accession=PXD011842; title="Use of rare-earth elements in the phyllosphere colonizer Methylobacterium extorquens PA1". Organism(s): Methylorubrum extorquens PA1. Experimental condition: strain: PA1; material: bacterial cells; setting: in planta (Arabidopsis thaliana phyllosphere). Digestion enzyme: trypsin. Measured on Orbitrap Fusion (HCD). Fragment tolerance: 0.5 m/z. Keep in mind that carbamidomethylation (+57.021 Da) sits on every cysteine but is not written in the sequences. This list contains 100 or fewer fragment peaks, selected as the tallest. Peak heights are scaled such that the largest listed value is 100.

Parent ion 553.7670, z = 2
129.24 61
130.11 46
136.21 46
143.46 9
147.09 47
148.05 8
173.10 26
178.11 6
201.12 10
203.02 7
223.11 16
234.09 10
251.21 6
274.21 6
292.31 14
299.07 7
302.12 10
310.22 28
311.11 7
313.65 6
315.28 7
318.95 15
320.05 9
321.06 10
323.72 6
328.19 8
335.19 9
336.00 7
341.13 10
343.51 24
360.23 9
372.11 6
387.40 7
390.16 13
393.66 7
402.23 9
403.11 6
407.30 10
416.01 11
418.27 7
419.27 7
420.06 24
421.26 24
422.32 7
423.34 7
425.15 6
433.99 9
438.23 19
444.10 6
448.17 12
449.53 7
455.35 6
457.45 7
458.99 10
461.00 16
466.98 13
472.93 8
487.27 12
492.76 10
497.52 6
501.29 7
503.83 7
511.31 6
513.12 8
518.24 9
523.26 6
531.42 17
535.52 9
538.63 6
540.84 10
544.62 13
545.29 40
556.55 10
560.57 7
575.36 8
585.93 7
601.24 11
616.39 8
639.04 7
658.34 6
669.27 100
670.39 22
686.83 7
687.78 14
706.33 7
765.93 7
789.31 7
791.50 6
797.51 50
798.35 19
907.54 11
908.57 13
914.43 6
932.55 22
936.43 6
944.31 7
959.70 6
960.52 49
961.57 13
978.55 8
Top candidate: SYRFDQYK, 98%
Precursor error: +0.2 ppm
Intensity explained: 39%
Taxon: Methylorubrum extorquens
Order not fixed by the main ion series: S1-Y2, F4-D5
Peak annotations: 129.24 = y1-H2O | 136.21 = imm. Y | 147.09 = y1 | 223.11 = a2 | 251.21 = b2 | 310.22 = y2 | 390.16 = b3-NH3 | 407.30 = b3 | 421.26 = y3-NH3 | 422.32 = y3-NH3 iso1 | 438.23 = y3 | 669.27 = b5 | 670.39 = b5 iso1 | 797.51 = b6 | 798.35 = b6 iso1 | 960.52 = b7 | 961.57 = b7 iso1